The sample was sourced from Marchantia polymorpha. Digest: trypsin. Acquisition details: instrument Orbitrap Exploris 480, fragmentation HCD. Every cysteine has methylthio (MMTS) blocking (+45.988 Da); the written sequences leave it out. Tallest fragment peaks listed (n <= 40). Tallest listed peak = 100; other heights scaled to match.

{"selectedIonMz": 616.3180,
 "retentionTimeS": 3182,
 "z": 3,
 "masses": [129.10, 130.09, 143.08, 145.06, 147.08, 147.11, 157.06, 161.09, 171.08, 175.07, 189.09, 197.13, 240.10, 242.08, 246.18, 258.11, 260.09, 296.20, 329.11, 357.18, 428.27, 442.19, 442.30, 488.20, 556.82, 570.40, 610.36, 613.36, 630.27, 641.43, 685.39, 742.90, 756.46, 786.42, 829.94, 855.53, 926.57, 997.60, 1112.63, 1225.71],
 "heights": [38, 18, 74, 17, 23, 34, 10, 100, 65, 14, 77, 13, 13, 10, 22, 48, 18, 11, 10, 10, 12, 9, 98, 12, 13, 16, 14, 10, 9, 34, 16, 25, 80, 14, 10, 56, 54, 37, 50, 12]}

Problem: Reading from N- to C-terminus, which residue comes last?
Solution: Lysine [K].

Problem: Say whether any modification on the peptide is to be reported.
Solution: Yes, the peptide has deamidation on N5.

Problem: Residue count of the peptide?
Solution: Peptide length = 19 residues.

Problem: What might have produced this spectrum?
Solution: STSSN(deam)GSLDAAVDAKPVVK - almost certain, 99%

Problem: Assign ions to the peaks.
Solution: y1 (147.11), y2 (246.18), y4 (442.30), y5 (570.40), y6 (641.43), y7 (756.46), y8 (855.53), y8(2+) (428.27), y9 (926.57), y10 (997.60), y11 (1112.63), y11(2+) (556.82), y12 (1225.71), y12(2+) (613.36), y14(2+) (685.39), y15(2+) (742.90), y16(2+) (786.42), y17(2+) (829.94), b2 (189.09), y1-H2O (129.10), y1-NH3 (130.09), b2-H2O (171.08), b3-H2O (258.11), a2 (161.09), int. AA (143.08), int. GS (145.06), int. SS-CO (147.08), int. SS-H2O (157.06), int. SS (175.07), int. PV (197.13), int. SN(deam)G-H2O (242.08), int. SN(deam)G (260.09), int. PVV (296.20), int. DAAV (357.18)